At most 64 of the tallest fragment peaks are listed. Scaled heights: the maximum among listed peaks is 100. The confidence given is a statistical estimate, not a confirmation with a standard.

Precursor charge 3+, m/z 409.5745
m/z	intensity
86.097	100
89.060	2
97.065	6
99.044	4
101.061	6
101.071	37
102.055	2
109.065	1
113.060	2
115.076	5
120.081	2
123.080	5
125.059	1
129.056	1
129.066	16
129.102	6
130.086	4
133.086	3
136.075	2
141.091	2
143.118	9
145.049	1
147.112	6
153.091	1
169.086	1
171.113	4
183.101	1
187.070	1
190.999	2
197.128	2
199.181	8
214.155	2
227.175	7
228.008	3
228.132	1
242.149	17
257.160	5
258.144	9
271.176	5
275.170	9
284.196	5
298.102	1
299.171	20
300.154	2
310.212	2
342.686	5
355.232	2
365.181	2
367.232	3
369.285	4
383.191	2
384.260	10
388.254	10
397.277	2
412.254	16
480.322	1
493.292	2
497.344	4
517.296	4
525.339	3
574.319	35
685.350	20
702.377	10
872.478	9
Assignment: GAILGIQGEIQK
Probability: 99%
Close rivals: none in contention
Mods: none | Calculated monoisotopic mass: 1225.7030 Da | Share of listed intensity explained: 84% | Cleavages seen: 10 of 11 | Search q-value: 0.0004 | From protein: Alpha-actinin-3 (Actn3, O88990) | Protein positions: 579-590 | Organism: Mus musculus | Precursor neutral mass: 1225.702 Da | Residues the ladder does not order: G1-A2
Peak identities:
Imm-L/I	86.097
a2	101.071
Imm-E	102.055
b2	129.066
y1-H2O	129.102
y1-NH3	130.086
internal LG-CO	143.118
y1	147.112
internal LG	171.113
internal GE	187.070
internal IL-CO	199.181
a3	214.155
internal IL	227.175
b3	242.149
y2-H2O	257.160
y2-NH3	258.144
y2	275.170
internal ILG	284.196
internal GIQ	299.171
internal GEI	300.154
y6-H2O(2+)	342.686
b4	355.232
a5	384.260
y3	388.254
internal ILGI	397.277
b5	412.254
a6	497.344
y4	517.296
b6	525.339
y5	574.319
y6-NH3	685.350
y6	702.377
y8	872.478

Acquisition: The sample under study is from Mus musculus. The study asks how plakoglobin, the dystrophin glycoprotein complex and the insulin receptor form a signaling assembly that controls mouse skeletal muscle size. Plakoglobin-containing protein complexes from mouse muscle were purified by chromatography (gel filtration, anion exchange or 6His-plakoglobin pull-down), separated by SDS-PAGE and identified by mass spectrometry. Anion exchange (Resource Q) peak fraction of mouse muscle plakoglobin complexes; SDS-PAGE, in-gel reduction, carbamidomethylation, trypsin digestion; C18 reverse-phase nanoLC, Q Exactive Plus, positive mode, top-10 HCD. Experimental condition: extract: anion exchange (Resource Q) protein complex fraction, SDS-PAGE lane in-gel digest. Protease for the digest: trypsin. The data were collected using HCD fragmentation.